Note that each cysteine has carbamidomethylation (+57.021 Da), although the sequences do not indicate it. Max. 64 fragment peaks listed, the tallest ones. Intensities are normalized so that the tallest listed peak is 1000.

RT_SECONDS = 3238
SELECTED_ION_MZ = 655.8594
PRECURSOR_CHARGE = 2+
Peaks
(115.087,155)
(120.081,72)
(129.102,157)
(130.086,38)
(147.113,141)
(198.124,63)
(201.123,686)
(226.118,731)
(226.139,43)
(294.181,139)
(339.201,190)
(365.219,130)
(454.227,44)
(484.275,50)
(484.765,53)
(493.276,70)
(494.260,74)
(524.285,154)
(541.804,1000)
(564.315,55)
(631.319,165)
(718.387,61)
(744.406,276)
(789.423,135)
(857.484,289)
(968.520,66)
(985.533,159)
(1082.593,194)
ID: DLPQIIHEAFK - 99%
Calculated mass: 1309.7030 Da; Error: +0.9 ppm; Share of listed intensity explained: 90%; Cleavages seen: 9 of 10; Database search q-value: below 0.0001; From protein: Acetolactate synthase (CCNA_02185, A0A0H3CA17); Species: Caulobacter vibrioides; Observed mass: 1309.704 Da
Fragment assignments: {"immonium F": 120.081, "y1-H2O+": 129.102, "y1-NH3+": 130.086, "y1+": 147.113, "internal PQ-CO": 198.124, "a2+": 201.123, "internal PQ": 226.118, "y2+": 294.181, "internal LPQ": 339.201, "y3+": 365.219, "b4+": 454.227, "y8-H2O++": 484.275, "y8-NH3++": 484.765, "y8++": 493.276, "y4+": 494.260, "y9++": 541.804, "y5+": 631.319, "internal PQIIHE": 718.387, "y6+": 744.406, "y7+": 857.484, "y8-NH3+": 968.520, "y8+": 985.533, "y9+": 1082.593}

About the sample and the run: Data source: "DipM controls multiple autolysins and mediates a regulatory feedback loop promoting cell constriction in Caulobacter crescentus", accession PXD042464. Biological source: Caulobacter vibrioides. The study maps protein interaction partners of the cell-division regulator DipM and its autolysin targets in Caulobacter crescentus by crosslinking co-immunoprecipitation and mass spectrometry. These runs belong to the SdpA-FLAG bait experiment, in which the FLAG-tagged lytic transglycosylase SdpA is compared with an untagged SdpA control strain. Recorded for this sample: strain: NA1000 derivative; material: cells; extract: anti-FLAG co-immunoprecipitation after formaldehyde crosslinking. Enzyme used for proteolysis: trypsin. Spectra from Q Exactive Plus, fragmentation method HCD.